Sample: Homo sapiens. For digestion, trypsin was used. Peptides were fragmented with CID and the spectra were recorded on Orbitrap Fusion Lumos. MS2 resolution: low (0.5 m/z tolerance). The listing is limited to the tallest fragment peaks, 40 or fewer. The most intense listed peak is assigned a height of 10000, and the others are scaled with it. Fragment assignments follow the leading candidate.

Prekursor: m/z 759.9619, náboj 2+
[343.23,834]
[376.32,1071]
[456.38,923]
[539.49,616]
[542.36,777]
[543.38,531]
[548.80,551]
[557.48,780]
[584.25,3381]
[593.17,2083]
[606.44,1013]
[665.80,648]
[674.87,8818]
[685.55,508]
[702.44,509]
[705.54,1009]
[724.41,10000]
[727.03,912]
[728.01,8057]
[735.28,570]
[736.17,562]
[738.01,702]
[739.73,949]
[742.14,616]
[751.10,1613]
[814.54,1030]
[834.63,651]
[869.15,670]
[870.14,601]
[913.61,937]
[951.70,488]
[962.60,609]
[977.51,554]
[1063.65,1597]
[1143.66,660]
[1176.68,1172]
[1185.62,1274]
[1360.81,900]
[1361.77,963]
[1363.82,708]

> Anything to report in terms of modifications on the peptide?
Yes, the peptide bears a TMT 6/10/11-plex tag on the N-terminus and a TMT 6/10/11-plex tag on K9.

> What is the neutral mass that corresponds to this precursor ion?
1517.909 Da, i.e. (m/z − 1.00728) × 2.

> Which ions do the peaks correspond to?
b1 343.23; y1 376.32; b2 456.38; b3-H2O 539.49; b3 557.48; y3 606.44; b4 685.55; y4 705.54; precursor-H2O++ 751.10; b5 814.54; y5 834.63; b6 913.61; y6 962.60; y7 1063.65; b8 1143.66; y8 1176.68

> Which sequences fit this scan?
#1 [+229.1629]-LLTQEVTEK[+229.1629] (high, 99%)